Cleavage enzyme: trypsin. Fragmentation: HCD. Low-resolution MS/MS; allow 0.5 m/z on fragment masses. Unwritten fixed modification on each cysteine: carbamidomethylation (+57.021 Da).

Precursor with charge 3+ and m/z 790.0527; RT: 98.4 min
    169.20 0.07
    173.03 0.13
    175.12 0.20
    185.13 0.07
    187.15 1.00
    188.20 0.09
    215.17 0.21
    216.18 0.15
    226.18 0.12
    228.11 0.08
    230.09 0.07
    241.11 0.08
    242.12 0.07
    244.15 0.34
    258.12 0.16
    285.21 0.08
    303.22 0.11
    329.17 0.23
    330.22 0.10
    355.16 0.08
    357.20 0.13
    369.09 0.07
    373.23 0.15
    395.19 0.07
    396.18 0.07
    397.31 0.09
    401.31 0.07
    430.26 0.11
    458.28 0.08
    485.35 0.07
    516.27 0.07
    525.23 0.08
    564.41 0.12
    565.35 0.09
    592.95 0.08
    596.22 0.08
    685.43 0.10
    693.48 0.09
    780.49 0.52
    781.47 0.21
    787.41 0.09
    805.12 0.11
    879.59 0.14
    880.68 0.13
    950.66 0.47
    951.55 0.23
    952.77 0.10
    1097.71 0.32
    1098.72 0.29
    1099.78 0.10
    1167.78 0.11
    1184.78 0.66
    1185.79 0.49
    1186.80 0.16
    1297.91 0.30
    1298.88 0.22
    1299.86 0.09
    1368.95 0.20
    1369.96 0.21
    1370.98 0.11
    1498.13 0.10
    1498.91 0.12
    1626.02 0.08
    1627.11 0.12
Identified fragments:
y1	175.12
a2	187.15
b2	215.17
y2	303.22
b3	329.17
a4	430.26
b4	458.28
y4	564.41
y5	693.48
y6	780.49
y6 iso1	781.47
y7	879.59
y8	950.66
y8 iso1	951.55
y9	1097.71
y9 iso1	1098.72
y10 or b11	1184.78
y11	1297.91
y11 iso1	1298.88
y12	1368.95
y12 iso1	1369.96
y13	1498.13
y14	1626.02
Peptide call: DVNEEGVQEALSFAVSEFNKR (99%)
Formula: C102H158N28O37; Intensity explained: 57%; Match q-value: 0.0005; Cleavage: one end was not made by the enzyme; Order not fixed by the main ion series: D1-V2, E5-V7, L11-S12, F18-N19